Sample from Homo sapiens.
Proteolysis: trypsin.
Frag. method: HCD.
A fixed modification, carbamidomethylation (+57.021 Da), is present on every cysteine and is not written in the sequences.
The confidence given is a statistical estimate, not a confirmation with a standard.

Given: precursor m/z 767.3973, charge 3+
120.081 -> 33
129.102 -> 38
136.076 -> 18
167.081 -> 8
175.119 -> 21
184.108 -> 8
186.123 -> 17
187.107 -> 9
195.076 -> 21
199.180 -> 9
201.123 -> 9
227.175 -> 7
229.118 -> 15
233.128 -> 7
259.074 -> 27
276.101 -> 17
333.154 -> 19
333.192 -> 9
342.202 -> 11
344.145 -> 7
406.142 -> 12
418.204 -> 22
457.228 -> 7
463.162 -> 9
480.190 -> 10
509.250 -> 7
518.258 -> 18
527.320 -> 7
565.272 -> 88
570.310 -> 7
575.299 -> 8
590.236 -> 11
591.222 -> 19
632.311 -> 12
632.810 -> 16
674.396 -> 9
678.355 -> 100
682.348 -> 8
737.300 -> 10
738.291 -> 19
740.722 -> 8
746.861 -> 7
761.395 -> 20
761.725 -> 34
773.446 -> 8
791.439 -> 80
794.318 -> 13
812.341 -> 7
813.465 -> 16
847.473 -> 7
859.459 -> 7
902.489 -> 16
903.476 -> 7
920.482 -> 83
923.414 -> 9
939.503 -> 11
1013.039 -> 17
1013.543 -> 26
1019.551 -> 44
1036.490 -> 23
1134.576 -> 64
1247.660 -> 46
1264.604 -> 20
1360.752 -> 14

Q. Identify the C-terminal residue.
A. Arginine, symbol R.

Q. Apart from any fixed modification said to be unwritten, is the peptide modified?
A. Yep: oxidation on M2.

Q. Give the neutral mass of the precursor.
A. M = (m/z − 1.00728) × 3 = 2299.170 Da.

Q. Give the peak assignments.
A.
678.355 → y5
565.272 → y4
920.482 → y7
791.439 → y6
1134.576 → y9
1247.660 → y10
1019.551 → y8
761.725 → precursor-NH3+++
120.081 → F immonium
259.074 → b2-NH3
1013.543 → y17++ M+1
1036.490 → b9-NH3
418.204 → y3
175.119 → y1
761.395 → precursor-H2O+++
1264.604 → b11-NH3
738.291 → b6-NH3
333.154 → internal FGQ
591.222 → b5-NH3
518.258 → b9-H2O++
1013.039 → y17++
276.101 → b2
186.123 → internal GK
632.810 → b11-NH3++
229.118 → internal LD
1360.752 → y11
406.142 → b3-NH3
632.311 → b11-H2O++
939.503 → y16++
342.202 → internal ILD
590.236 → b5-H2O
480.190 → b4
737.300 → b6-H2O
463.162 → b4-NH3
199.180 → internal IL-CO
923.414 → b8-NH3
333.192 → internal FGK
201.123 → internal LD-CO
859.459 → b15-H2O++
344.145 → internal DVE
746.861 → b13-NH3++
227.175 → internal IL
812.341 → b7
457.228 → internal LDVE

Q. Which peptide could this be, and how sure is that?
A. QM(ox)FGQFGKILDVEIIFNER (confident, 99%)

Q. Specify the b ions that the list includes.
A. b2, b4 and b7.